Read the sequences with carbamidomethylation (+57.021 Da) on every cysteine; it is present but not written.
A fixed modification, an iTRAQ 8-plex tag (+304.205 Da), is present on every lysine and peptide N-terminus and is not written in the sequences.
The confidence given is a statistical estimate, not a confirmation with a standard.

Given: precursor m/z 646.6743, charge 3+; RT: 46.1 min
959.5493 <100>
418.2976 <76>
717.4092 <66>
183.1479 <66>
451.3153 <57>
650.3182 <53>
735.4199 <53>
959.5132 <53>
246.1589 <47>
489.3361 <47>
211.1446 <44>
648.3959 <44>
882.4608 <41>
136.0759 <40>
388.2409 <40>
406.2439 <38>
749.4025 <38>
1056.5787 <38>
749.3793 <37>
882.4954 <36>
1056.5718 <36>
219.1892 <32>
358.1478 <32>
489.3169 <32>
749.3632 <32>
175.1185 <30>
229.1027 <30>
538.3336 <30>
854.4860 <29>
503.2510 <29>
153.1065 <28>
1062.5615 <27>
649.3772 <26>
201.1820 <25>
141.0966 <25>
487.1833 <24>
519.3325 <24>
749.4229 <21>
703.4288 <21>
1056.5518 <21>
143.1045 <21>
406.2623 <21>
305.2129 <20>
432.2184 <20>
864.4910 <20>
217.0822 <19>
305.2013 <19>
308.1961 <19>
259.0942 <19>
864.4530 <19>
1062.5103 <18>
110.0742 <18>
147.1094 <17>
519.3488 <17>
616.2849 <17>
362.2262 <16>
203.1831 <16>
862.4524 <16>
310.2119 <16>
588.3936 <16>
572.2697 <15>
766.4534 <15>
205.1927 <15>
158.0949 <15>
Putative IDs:
1. TIESFPPIVFAGEAR, 99%
Modified residues: only the fixed ones
Calculated mass: 1937.0565 Da
Explained intensity: 32%
Backbone bonds with an ion: 12 of 14
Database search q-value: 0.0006
Observed mass: 1937.001 Da
Order not shown by the fragments: P7-I8, G12-E13
Matched peaks: y1-NH3 158.0949, y1 175.1185, y2 246.1589, tag ion 305.2129, int(PPI) 308.1961, int(PIV) 310.2119, b1 406.2623, y4 432.2184, y5 503.2510, b2 519.3488, b3 648.3959, y6 650.3182, b4-H2O 717.4092, b4 735.4199, y7 749.4025, b5-H2O 864.4910, b5 882.4954, y9 959.5132, y10 1056.5787

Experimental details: The sample was taken from Arachis hypogaea. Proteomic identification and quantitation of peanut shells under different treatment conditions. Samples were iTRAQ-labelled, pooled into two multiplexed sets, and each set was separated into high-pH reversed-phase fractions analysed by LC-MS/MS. Sample conditions: run type: fraction series; material: shell; extract: high-pH reversed-phase peptide fraction; itraq channels: mixed treatment conditions. Proteolytic enzyme: trypsin. The instrument used was TripleTOF 5600.